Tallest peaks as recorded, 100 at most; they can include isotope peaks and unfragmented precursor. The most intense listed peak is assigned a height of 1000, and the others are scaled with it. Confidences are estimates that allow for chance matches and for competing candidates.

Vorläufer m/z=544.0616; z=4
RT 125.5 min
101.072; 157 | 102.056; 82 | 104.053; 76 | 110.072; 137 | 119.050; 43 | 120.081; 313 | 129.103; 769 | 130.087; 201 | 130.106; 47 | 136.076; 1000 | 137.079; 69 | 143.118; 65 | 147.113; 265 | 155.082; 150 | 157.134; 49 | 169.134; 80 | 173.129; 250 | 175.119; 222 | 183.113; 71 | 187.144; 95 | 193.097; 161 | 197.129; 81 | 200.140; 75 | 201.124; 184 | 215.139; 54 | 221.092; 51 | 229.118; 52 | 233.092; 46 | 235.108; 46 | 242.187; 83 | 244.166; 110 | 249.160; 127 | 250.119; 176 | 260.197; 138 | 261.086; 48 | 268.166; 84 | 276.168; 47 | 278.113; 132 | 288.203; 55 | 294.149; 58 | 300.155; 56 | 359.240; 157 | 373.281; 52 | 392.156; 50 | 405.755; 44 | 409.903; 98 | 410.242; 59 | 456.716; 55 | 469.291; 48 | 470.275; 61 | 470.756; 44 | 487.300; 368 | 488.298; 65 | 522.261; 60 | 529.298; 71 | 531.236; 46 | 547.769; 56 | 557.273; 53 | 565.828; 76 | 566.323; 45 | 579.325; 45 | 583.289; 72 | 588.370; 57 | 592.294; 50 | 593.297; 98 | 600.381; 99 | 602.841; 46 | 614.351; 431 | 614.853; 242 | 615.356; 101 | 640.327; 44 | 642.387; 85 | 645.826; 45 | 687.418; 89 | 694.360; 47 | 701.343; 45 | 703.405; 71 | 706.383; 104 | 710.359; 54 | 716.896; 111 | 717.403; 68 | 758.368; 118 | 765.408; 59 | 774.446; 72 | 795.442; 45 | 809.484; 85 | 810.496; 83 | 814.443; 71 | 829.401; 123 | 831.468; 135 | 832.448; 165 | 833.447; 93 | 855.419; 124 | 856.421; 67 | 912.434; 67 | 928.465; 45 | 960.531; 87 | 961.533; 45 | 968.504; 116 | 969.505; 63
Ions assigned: y1 = 147.113, y2 = 260.197, y3 = 373.281, y3(2+) = 187.144, y5 = 588.370, y6 = 703.405, y7 = 832.448, y8 = 960.531, y10(2+) = 565.828, y11(2+) = 614.351, y11(3+) = 409.903, b2 = 278.113, b3 = 392.156, y1-H2O = 129.103, y1-NH3 = 130.087, y2-H2O = 242.187, b2-NH3 = 261.086, a2 = 250.119, int LPG = 268.166, int PGLKED = 640.327, imm. Q = 101.072, imm. E = 102.056, imm. Y = 136.076, y1-H2O iso1 = 130.106, imm. Y iso1 = 137.079, y11(2+) iso1 = 614.853, y11(2+) iso2 = 615.356, y7 iso1 = 833.447, y8 iso1 = 961.533
Putative peptide: NYNLKVTLPGLKEDSQILK
Confidence: 0.99
Next best: none
Theoretical neutral mass: 2172.2154 Da | Precursor mass error: +0.9 ppm | Matched intensity: 44% | Backbone bonds with an ion: 11 of 18 | Organism: Homo sapiens | Neutral mass: 2172.217 Da | Order taken from the database: N1-Y2, L4-L8, G10-L11, S15-Q16

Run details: The sample under study is from Homo sapiens. Experimental condition: material: peripheral blood mononuclear cells; treatment: inflammatory stimulation plus dexamethasone; extract: nuclear proteins; method: Q Exactive LC-MS/MS. Proteins were digested with trypsin. Ions fragmented via HCD.